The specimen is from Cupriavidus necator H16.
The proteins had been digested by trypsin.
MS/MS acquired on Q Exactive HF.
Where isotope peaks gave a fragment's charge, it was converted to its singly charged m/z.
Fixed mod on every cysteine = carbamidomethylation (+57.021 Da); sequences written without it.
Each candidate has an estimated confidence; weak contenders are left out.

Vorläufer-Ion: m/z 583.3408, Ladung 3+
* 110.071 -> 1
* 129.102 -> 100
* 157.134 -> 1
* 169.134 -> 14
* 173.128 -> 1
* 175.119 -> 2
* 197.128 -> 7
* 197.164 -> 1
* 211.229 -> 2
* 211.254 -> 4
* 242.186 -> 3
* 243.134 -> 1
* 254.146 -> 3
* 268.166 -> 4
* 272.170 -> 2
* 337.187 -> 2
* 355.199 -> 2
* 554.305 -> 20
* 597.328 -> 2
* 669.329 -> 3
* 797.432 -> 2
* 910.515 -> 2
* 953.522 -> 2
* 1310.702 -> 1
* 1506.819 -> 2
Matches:
* IKPVASLEIKDPNAPR 99%
Modified residues: none
Bond coverage: 8 of 15
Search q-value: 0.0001
From protein: Cytochrome c5 family protein (H16_A3614, Q0K5Q0)
Species: Cupriavidus necator
Neutral mass: 1747.001 Da
Identified fragments: 175.12 -> y1, 242.19 -> b2, 268.17 -> PVA internal, 272.17 -> y2, 355.20 -> PVAS internal, 554.31 -> y5, 597.33 -> PVASLE internal, 669.33 -> y6, 797.43 -> y7, 910.52 -> y8, 1310.70 -> y12, 1506.82 -> y14